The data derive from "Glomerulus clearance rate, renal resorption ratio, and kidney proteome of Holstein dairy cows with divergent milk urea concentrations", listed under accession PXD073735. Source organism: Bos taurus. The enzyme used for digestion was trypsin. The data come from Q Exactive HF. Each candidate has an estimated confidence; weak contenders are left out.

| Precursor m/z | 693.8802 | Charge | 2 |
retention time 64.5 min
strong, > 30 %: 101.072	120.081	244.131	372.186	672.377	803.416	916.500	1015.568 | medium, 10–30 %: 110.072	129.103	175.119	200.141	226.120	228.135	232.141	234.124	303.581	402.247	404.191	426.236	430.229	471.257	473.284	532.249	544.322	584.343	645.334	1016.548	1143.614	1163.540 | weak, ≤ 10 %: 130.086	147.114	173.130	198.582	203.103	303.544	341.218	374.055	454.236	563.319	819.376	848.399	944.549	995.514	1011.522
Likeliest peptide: SGVQVLMQAAGLGR
Conf.: 99%
Mods: none; Formula: C58H103N19O18S; Theoretical neutral mass: 1385.7449 Da; Mass error: +0.7 ppm; Cleavages seen: 10 of 13; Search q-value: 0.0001; Protein: Solute carrier family 12 member 3 (SLC12A3, F1MD59); Location: 719-732; Neutral mass: 1385.746 Da; Residues the ladder does not order: S1-V3, G11-L12
Interpreted peaks:
ion	m/z
y1	175.119
y2	232.141
y4	402.247
y5	473.284
y6	544.322
y7	672.377
y8	803.416
y9	916.500
y10	1015.568
y11	1143.614
b3	244.131
b4	372.186
b5	471.257
b6	584.343
b3-H2O	226.120
b5-NH3	454.236
internal-VQ-CO	200.141
internal-VQ	228.135
internal-QVL	341.218
imm. Q	101.072
Likely interfering peptide: TTQVPQFILDDC[+71.0371]IQNDR, 3+, precursor 693.01. Ions: b2 203.103, y3 404.191, b4 430.229, y4 532.249, y5 645.334, y6 819.376